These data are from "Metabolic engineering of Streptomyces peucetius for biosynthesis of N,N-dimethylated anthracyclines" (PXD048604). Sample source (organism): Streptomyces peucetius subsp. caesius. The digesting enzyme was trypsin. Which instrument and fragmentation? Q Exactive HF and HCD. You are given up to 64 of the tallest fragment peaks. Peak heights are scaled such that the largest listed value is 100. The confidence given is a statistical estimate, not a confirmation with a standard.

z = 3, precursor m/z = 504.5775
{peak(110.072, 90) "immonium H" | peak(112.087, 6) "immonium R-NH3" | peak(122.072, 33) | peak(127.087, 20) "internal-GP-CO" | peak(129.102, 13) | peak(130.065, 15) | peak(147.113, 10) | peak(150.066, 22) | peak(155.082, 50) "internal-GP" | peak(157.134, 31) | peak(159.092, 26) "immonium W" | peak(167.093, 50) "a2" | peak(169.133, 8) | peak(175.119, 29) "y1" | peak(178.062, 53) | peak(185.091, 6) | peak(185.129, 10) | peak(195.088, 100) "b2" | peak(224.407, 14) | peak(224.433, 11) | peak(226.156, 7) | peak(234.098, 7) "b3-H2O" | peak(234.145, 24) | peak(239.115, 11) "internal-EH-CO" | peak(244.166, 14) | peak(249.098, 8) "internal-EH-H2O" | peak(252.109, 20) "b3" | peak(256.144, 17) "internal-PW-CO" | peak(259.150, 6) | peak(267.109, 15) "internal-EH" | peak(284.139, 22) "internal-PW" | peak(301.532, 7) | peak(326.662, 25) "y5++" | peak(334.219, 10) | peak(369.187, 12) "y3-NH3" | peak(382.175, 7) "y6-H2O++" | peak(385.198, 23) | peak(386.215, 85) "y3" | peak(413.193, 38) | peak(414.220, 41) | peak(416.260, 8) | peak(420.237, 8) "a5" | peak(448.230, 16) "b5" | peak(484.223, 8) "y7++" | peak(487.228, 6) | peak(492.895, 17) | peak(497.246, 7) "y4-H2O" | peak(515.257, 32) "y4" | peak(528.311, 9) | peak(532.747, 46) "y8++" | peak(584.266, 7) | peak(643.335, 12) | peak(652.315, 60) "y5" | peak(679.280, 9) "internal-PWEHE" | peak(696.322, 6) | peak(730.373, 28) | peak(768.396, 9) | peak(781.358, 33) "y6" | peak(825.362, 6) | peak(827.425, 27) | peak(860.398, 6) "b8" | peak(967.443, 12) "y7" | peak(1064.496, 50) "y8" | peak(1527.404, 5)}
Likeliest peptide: GHGPVPWEHEPNR
Confidence in the match: confident, 99%
Modified residues: none; Elemental formula: C67H94N22O19; Monoisotopic mass: 1510.7066 Da; Precursor error: +2.7 ppm; Explained intensity: 62%; Bonds covered: 9 of 12; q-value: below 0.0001; Species: Streptomyces peucetius; Neutral mass: 1510.711 Da